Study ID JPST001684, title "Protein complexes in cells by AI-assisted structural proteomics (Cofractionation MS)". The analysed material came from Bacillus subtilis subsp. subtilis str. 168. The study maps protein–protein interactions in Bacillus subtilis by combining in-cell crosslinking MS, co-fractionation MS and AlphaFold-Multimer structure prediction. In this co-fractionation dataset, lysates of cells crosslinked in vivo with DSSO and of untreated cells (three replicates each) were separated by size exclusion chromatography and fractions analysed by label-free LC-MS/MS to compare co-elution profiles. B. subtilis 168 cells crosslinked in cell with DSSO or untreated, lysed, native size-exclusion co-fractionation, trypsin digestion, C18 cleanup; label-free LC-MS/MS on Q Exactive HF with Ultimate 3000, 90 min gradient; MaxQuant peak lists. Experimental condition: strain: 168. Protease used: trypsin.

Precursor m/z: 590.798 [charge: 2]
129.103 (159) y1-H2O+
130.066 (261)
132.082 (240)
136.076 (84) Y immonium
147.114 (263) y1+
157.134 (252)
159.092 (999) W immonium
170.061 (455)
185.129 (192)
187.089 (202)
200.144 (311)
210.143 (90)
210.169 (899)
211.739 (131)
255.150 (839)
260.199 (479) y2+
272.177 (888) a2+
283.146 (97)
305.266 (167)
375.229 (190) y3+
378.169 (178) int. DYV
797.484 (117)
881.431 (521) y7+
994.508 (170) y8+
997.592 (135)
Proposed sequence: WLEDYVDLK (99%)
Explained intensity: 47%; Bonds covered: 5 of 8; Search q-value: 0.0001; Protein match: Phenylalanine--tRNA ligase beta subunit (pheT, P17922); Position in protein: 7-15; Protein's organism: Bacillus subtilis; Order taken from the database: E3-V6